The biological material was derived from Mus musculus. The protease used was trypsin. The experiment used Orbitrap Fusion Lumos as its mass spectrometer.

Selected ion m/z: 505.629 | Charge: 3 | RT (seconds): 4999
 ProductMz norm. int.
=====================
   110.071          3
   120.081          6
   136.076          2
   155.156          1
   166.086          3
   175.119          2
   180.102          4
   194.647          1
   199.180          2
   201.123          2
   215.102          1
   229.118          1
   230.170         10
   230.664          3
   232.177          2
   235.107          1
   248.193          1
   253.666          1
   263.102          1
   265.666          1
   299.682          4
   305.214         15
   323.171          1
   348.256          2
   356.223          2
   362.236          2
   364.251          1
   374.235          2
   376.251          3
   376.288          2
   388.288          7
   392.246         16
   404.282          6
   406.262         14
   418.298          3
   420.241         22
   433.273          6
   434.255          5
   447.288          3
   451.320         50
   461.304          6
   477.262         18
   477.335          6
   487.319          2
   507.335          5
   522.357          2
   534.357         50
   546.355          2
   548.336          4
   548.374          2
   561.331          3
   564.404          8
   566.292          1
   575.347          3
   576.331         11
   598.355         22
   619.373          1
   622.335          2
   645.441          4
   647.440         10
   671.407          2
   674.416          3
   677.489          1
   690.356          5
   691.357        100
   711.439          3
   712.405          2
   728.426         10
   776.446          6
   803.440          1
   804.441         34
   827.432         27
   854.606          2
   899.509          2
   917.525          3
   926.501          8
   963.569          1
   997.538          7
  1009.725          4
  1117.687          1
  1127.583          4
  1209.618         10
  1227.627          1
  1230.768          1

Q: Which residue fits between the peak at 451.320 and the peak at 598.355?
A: With a residue mass of 147.035, methionine (M) with oxidation matches the gap of 147.035.

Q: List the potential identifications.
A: [+304.2071]-N[+0.9840]GVDLLM[+15.9949]K[+304.2071]
Assignment confidence: high, 99%

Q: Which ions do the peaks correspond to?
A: 201.123 (internal DL-28), 215.102 (internal VD), 229.118 (internal DL), 299.682 (y2^2), 305.214 (whole tag), 356.223 (y3^2), 392.246 (a1), 420.241 (b1), 451.320 (y1), 477.262 (b2), 534.357 (y2-64), 548.336 (a3), 576.331 (b3), 598.355 (y2), 647.440 (y3-64), 691.357 (b4), 711.439 (y3), 776.446 (a5), 804.441 (b5), 899.509 (b6-18), 917.525 (b6)